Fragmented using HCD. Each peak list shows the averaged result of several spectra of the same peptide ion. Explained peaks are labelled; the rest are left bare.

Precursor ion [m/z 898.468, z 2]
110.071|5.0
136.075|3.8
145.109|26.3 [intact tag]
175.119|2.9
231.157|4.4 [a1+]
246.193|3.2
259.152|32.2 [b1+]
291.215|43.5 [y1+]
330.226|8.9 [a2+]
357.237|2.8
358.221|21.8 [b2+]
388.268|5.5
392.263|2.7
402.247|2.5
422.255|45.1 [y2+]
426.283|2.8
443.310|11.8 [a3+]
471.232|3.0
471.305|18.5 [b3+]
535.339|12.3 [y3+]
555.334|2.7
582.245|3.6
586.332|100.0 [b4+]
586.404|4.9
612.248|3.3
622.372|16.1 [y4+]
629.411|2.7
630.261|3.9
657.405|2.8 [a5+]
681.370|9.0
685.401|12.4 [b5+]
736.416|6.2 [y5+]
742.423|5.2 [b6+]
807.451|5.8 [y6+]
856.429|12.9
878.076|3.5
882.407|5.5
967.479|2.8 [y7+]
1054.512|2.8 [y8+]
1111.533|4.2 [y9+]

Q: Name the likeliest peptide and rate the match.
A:
#1 (+144.10)-NVIDVGSC(+57.02)ANSIMK(+144.10), 99%

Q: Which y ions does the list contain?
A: y1, y2, y3, y4, y5, y6, y7, y8 and y9.

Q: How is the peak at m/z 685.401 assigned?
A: The peak at m/z 685.401 is assigned to b5+, which represents the first 5 residues (NVIDV), charge 1+.

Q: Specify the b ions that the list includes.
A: b1, b2, b3, b4, b5 and b6.